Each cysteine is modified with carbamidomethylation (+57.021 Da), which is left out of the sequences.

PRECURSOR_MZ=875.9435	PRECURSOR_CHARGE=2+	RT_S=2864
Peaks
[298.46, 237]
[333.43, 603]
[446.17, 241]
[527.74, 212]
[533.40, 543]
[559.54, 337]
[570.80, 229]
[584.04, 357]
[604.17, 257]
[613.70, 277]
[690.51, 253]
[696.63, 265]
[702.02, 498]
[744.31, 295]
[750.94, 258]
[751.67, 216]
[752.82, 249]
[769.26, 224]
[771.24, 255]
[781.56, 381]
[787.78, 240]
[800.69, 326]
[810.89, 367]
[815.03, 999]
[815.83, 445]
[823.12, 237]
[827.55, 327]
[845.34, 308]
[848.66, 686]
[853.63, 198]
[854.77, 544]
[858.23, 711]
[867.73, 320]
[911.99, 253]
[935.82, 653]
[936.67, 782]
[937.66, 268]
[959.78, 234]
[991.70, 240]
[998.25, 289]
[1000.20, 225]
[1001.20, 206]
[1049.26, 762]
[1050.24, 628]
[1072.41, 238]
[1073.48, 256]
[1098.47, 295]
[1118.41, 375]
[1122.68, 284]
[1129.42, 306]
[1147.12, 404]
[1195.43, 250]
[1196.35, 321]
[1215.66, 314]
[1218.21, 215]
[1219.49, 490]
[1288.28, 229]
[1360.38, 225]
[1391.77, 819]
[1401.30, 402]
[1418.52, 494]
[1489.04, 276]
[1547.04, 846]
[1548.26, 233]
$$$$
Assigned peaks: 446.17 [y4], 533.40 [y5], 604.17 [y6], 702.02 [b5], 815.03 [b6], 1000.20 [b8], 1049.26 [y10], 1050.24 [y10 M+1], 1129.42 [b9-H2O], 1196.35 [y11], 1218.21 [b10], 1288.28 [b11-NH3], 1418.52 [b12]
Possible sequences:
#1 VYEYFLGQFASIEGK, 0.99
Mods: none
Explained intensity: 24%
Source protein: site-specific DNA-methyltransferase (adenine-specific) (C8U37_10867, A0A2T5IL33)
Location: 154-168
Observed mass: 1749.872 Da
Residues whose order the peaks leave open: V1-Y4, G7-Q8, E13-K15

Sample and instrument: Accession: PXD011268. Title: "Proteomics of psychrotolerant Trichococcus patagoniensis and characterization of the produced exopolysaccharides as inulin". The sample derives from Trichococcus patagoniensis. The sample: strain: DSM 18806T; material: cells; treatment: growth at 30 °C; extract: French press lysate, in-gel tryptic digest; fraction: gel slice b. The peptides result from digestion with trypsin. Instrument: LTQ Orbitrap, CID. MS2 resolution: low (0.5 m/z tolerance).